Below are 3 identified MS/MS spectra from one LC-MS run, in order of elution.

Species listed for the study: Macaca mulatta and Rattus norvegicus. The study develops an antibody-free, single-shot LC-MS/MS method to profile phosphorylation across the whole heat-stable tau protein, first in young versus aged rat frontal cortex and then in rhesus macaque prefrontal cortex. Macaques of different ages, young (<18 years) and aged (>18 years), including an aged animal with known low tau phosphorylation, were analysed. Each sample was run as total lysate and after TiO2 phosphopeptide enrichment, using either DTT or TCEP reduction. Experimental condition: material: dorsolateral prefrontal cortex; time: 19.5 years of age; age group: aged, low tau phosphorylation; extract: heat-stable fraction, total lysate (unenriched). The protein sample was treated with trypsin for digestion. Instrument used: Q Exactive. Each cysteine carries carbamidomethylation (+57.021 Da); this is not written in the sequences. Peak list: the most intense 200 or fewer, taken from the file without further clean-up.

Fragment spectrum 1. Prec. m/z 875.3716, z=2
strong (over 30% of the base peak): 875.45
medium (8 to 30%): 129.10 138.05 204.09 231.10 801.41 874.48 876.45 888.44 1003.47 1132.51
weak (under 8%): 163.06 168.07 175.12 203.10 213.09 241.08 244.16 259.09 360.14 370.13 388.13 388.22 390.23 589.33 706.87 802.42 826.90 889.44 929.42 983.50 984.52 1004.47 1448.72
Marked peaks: y4 = 390.23 | y6 +AQ = 589.33 | y8 +PD = 801.41 | y9 +S = 888.44 | y10 +D = 1003.47 | y11 +E = 1132.51 | b2 +TE = 231.10 | b3 +E = 360.14 | y1-H2O = 129.10 | b2-H2O = 213.09 | a2 = 203.10 | internal EE-H2O = 241.08 | internal EE = 259.09 | internal EEE-H2O = 370.13 | internal EEE = 388.13 | y9 13C = 889.44 | y10 13C = 1004.47
Best match: TEEEEEDSPDAQTAAK (0.99)
Mods: none
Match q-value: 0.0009

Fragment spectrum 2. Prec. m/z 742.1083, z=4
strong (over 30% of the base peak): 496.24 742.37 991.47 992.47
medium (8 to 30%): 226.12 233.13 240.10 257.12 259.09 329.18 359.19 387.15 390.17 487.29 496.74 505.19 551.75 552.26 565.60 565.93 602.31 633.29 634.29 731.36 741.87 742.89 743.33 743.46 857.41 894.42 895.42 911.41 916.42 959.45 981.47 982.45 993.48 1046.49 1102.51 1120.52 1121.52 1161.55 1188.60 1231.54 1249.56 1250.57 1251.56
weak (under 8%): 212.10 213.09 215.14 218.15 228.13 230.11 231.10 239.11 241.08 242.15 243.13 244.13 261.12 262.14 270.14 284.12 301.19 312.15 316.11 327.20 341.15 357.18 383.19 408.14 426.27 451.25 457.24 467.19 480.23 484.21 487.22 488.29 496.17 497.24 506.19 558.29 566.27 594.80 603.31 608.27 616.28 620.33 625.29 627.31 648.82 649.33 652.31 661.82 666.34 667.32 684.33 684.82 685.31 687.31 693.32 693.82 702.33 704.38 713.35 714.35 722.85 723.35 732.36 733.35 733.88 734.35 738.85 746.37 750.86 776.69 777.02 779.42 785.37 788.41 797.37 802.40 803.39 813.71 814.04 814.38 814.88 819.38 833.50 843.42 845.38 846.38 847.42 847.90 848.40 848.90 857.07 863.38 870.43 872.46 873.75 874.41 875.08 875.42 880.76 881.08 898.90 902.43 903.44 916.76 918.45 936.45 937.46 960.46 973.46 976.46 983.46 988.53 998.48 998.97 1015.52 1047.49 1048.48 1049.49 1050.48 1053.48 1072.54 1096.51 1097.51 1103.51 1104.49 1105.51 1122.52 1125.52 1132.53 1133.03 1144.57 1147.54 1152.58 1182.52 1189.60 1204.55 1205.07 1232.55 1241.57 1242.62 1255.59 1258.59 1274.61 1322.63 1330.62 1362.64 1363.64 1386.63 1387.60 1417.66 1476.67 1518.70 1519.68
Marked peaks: y2 +DK = 262.14 | y3 +P = 359.19 | y4 +K = 487.29 | y5 +D = 602.31 | y6 +E = 731.36 | y7 +Y = 894.42 | y8 +P = 991.47 | y8++ = 496.24 | y9 +E = 1120.52 | y10 +E = 1249.56 | y10++ = 625.29 | y11 +I = 1362.64 | y12 +N = 1476.67 | y12++ = 738.85 | y18++ = 1048.48 | y20++ +PA = 1132.53 | y22++ +SG = 1204.55 | y22+++ = 803.39 | b3 +SLQ = 329.18 | b4 +Q = 457.24 | b5 +T = 558.29 | b9 = 870.43 | b16++ = 802.40 | y2-H2O = 244.13 | y6-H2O = 713.35 | y6-H2O++ = 357.18 | y8-H2O = 973.46 | y9-H2O = 1102.51 | y9-H2O++ = 551.75 | y10-H2O = 1231.54 | y10-H2O++ = 616.28 | b3-NH3 = 312.15 | b6-H2O = 627.31 | b7-H2O = 684.33 | b7-NH3 = 685.31 | a3 = 301.19 | internal QT-H2O = 212.10 | internal PD = 213.09 | internal IE-CO = 215.14 | internal GPA = 226.12 | internal NI = 228.13 | internal QT = 230.11 | internal EE-CO = 231.10 | internal PY-CO = 233.13 | internal EE-H2O = 241.08 | internal LQ = 242.15 | internal IE = 243.13 | internal QQ = 257.12 | internal EE = 259.09 | internal PY = 261.12 | internal PAT = 270.14 | internal EPY = 390.17 | internal YED = 408.14 | internal PYED = 505.19 | internal PYEDK = 633.29 | y4 13C = 488.29 | y8++ 13C = 496.74 | y8++ 13C2 = 497.24 | internal PYED 13C = 506.19 | y9-H2O++ 13C = 552.26 | y5 13C = 603.31 | internal PYEDK 13C = 634.29 | y6 13C = 732.36 | y7 13C = 895.42 | y8 13C = 992.47 | y8 13C2 = 993.48 | y9-H2O 13C = 1103.51 | y9 13C = 1121.52 | y9 13C2 = 1122.52 | y20++ 13C = 1133.03 | y22++ 13C = 1205.07 | y10-H2O 13C = 1232.55 | y10 13C = 1250.57 | y10 13C2 = 1251.56
Best match: SLQQTSGPATAKDGFNIEEPYEDKPDK (0.99)
Mods: none
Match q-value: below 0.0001

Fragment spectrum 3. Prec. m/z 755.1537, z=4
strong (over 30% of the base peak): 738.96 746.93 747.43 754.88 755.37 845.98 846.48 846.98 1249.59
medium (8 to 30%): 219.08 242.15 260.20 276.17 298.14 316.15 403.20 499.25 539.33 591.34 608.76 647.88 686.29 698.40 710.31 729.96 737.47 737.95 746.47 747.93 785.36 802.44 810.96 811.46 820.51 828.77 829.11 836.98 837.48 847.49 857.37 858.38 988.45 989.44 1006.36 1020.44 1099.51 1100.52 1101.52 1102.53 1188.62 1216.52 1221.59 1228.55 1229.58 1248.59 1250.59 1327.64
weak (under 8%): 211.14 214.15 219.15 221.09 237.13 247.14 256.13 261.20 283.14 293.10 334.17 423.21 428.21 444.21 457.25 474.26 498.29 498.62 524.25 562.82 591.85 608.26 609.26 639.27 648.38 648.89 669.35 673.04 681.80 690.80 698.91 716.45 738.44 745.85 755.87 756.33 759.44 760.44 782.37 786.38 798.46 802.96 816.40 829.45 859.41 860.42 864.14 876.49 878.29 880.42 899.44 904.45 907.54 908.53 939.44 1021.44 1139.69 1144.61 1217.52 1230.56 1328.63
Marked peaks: y4 = 457.25 | y10++ = 562.82 | y11++ +G = 591.34 | y12++ +L = 647.88 | y13++ +T = 698.40 | y14++ +P = 746.93 | y14+++ = 498.29 | y16++ +PT = 845.98 | b3 +DSI = 316.15 | b10 = 1099.51 | b11 +E = 1228.55 | b12 +V = 1327.64 | y16-H2O++ = 836.98 | y16-NH3++ = 837.48 | b3-H2O = 298.14 | internal PSDK = 428.21 | internal PSDKEE = 686.29 | y14+++ 13C = 498.62 | y12++ 13C = 648.38 | y12++ 13C2 = 648.89 | y13++ 13C = 698.91 | y14++ 13C = 747.43 | y14++ 13C2 = 747.93 | y16++ 13C = 846.48 | y16++ 13C2 = 846.98 | b10 13C = 1100.52 | b12 13C = 1328.63
Best match: DSILNPSDKEEVPTPTLGSITIPRPQGR (0.90)
Mods: none
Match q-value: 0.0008